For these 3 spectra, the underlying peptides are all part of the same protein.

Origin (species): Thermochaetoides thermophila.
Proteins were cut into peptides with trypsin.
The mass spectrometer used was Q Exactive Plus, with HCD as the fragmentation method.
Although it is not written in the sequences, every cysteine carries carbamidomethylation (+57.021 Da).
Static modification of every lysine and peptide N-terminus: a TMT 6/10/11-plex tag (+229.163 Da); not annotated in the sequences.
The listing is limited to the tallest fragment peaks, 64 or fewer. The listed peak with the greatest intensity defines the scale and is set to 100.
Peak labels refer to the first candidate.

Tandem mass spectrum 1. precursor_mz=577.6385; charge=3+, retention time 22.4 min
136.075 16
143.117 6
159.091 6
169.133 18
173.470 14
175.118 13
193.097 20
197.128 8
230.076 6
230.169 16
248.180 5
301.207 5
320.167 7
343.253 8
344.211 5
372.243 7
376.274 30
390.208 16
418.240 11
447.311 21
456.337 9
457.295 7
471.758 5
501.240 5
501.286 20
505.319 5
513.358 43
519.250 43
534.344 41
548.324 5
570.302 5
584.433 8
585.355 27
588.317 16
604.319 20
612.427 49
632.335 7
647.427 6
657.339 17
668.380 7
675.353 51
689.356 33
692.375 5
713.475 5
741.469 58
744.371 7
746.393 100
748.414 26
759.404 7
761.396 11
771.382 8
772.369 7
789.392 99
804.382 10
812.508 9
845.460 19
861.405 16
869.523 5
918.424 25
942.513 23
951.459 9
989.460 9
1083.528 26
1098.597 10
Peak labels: 175.118 -> y1, 418.240 -> y4, 604.319 -> y5, 746.393 -> y7, 845.460 -> y8, 942.513 -> y9, 471.758 -> y9++, 301.207 -> b1, 372.243 -> b2, 501.286 -> b3, 588.317 -> b4, 675.353 -> b5, 789.392 -> b6, 570.302 -> b4-H2O, 657.339 -> b5-H2O, 771.382 -> b6-H2O, 772.369 -> b6-NH3, 761.396 -> a6, 159.091 -> immonium W, 230.169 -> intact tag
Possible identities:
#1 AAESSNPVAAWSGVR (prob. 99%)

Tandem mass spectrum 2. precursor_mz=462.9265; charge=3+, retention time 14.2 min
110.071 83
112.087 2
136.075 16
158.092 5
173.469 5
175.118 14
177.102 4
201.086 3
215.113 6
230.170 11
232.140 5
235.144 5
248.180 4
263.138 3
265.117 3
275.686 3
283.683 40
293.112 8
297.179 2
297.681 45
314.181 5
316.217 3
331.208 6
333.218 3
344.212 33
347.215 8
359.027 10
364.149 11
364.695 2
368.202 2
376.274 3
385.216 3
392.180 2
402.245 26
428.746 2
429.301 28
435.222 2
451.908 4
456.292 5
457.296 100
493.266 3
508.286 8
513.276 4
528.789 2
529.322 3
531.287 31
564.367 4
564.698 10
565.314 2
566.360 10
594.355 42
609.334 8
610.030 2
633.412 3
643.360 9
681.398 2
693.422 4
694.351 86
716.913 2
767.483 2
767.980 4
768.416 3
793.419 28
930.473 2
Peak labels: 175.118 -> y1, 232.140 -> y2, 331.208 -> y3, 402.245 -> y4, 531.287 -> y5, 694.351 -> y6, 793.419 -> y7, 930.473 -> y8, 344.212 -> b1, 457.296 -> b2, 594.355 -> b3, 297.681 -> b3++, 693.422 -> b4, 347.215 -> b4++, 428.746 -> b5++, 493.266 -> b6++, 528.789 -> b7++, 158.092 -> y1-NH3, 215.113 -> y2-NH3, 314.181 -> y3-NH3, 385.216 -> y4-NH3, 513.276 -> y5-H2O, 316.217 -> a1, 429.301 -> a2, 566.360 -> a3, 201.086 -> int. EA, 235.144 -> int. VY-CO, 263.138 -> int. VY, 265.117 -> int. YE-CO, 293.112 -> int. YE, 364.149 -> int. YEA, 392.180 -> int. VYE, 110.071 -> immonium H, 112.087 -> immonium R-NH3, 136.075 -> immonium Y, 230.170 -> intact tag
Possible identities:
#1 NIHVYEAVGR (prob. 99%)

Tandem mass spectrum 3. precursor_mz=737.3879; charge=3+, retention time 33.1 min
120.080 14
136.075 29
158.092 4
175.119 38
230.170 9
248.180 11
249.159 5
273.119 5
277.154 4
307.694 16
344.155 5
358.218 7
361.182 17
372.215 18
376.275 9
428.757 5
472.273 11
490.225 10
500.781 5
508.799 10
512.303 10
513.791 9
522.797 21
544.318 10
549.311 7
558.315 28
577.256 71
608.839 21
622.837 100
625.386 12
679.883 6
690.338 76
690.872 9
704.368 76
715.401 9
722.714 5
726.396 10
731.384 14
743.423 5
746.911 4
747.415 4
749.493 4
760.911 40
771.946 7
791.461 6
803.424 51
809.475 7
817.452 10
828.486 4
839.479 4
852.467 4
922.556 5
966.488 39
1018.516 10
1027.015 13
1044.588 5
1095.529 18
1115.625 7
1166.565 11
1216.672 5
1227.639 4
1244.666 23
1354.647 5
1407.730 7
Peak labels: 175.119 -> y1, 361.182 -> y3, 490.225 -> y4, 577.256 -> y5, 690.338 -> y6, 803.424 -> y7, 966.488 -> y8, 1095.529 -> y9, 1166.565 -> y10, 1354.647 -> y12, 307.694 -> b3++, 743.423 -> b4, 372.215 -> b4++, 428.757 -> b5++, 472.273 -> b6++, 1044.588 -> b7, 522.797 -> b7++, 1115.625 -> b8, 558.315 -> b8++, 1244.666 -> b9, 622.837 -> b9++, 1407.730 -> b10, 704.368 -> b10++, 760.911 -> b11++, 817.452 -> b12++, 1018.516 -> b16++, 158.092 -> y1-NH3, 273.119 -> y2-NH3, 344.155 -> y3-NH3, 726.396 -> b4-NH3, 839.479 -> b5-NH3, 513.791 -> b7-H2O++, 549.311 -> b8-H2O++, 1227.639 -> b9-NH3, 1216.672 -> a9, 731.384 -> prec-H2O+++, 249.159 -> int. YL-CO, 277.154 -> int. YL, 136.075 -> immonium Y, 230.170 -> intact tag
Possible identities:
#1 LRDEISTAEYLISEADR (prob. 99%)

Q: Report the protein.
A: Acetyl-CoA carboxylase-like protein (CTHT_0021690, G0S3L5, Chaetomium thermophilum).